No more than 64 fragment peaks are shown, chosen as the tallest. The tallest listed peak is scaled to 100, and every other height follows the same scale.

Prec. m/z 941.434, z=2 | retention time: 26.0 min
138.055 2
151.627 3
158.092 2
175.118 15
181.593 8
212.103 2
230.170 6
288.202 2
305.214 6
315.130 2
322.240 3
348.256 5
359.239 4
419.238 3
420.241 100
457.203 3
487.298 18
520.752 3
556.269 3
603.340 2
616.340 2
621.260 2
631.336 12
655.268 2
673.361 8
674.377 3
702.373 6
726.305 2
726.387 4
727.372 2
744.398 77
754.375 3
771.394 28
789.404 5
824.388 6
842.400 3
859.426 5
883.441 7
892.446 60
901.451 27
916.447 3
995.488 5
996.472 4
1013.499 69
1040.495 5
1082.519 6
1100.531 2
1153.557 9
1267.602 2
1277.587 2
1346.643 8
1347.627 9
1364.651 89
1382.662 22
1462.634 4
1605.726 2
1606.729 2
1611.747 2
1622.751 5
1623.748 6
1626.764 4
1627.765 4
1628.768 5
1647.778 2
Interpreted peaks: 175.118 y(1) +R | 288.202 y(2) +I | 359.239 y(3) +A | 487.298 y(4) +Q | 616.340 y(5) +E | 673.361 y(6) +G | 744.398 y(7) +A | 859.426 y(8) +D | 916.447 y(9) +G | 1013.499 y(10) +P | 1462.634 y(14) | 420.241 b(1) +(tmtpro)-D | 631.336 b(3) +PN | 702.373 b(4) +A | 158.092 y(1)-NH3 | 726.387 y(7)-H2O | 727.372 y(7)-NH3 | 842.400 y(8)-NH3 | 995.488 y(10)-H2O | 996.472 y(10)-NH3 | 1082.519 y(11)-H3PO4 | 1153.557 y(12)-H3PO4 | 1267.602 y(13)-H3PO4 | 1364.651 y(14)-H3PO4 | 771.394 b(5)-H3PO4 | 1040.495 b(8)-H3PO4 | 603.340 a(3) | 674.377 a(4) | 892.446 prec-H3PO4^2+ | 212.103 int. PN | 315.130 int. GEQ | 305.214 tag ion
Possible peptides: {"(tmtpro)-DPNAS(ph)PGDAGEQAIR": 0.99}
Formula: C68[13C]7H122N21[15N]2O31P
Theoretical neutral mass: 1880.8590 Da
Share of listed intensity explained: 77%
Species: Mus musculus
Residues the ladder does not order: P2-N3

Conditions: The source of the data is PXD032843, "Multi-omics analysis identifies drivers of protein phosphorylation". The sample comes from Mus musculus. Recorded for this sample: strain: Collaborative Cross strains (mixed in multiplex); material: heart; treatment: fasted 6 hours; extract: Fe-NTA phosphopeptide enrichment; multiplexed samples: male and female mice of 58 Collaborative Cross strains plus pooled reference. Protein cleavage by trypsin. The experiment used HCD for fragmentation.